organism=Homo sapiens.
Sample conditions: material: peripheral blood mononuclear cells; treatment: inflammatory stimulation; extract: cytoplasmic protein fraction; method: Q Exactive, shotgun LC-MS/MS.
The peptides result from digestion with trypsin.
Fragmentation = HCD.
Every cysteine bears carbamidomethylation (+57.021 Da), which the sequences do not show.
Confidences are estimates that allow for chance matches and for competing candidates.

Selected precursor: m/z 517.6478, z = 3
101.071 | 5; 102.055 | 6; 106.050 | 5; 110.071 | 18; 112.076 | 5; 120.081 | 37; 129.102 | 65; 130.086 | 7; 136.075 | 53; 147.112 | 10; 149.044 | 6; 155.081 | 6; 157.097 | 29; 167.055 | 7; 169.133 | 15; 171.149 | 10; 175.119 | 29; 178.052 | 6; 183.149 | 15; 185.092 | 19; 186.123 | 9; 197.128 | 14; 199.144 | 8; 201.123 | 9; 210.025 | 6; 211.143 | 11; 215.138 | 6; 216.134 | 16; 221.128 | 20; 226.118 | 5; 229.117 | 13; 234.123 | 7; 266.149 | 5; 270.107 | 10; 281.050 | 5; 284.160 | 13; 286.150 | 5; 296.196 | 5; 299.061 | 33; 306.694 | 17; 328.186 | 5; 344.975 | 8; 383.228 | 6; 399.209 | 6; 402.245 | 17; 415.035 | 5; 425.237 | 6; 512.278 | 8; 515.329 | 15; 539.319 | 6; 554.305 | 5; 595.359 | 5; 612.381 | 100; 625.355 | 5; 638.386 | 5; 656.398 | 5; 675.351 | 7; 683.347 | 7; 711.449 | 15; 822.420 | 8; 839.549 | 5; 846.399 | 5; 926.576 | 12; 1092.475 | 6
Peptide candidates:
- SPVVELSKVPLVQR, almost certain
Modified residues: none | Calculated monoisotopic mass: 1549.9192 Da | Error: +1.5 ppm | Source protein: Beta-adrenergic receptor kinase 1 (GRK2, P25098) | Position in protein: 670-683 | Observed mass: 1549.922 Da | Residues the ladder does not order: S1-P2, E5-L6, V12-Q13
Fragment annotation: 175.119: y1, 402.245: y3, 515.329: y4, 612.381: y5, 306.694: y5²⁺, 711.449: y6, 839.549: y7, 926.576: y8, 185.092: b2, 284.160: b3, 383.228: b4, 625.355: b6, 286.150: y2-NH3, 595.359: y5-NH3, 266.149: b3-H2O, 157.097: a2, 296.196: PVV internal, 328.186: VVE internal, 425.237: PVVE internal, 101.071: Imm-Q, 102.055: Imm-E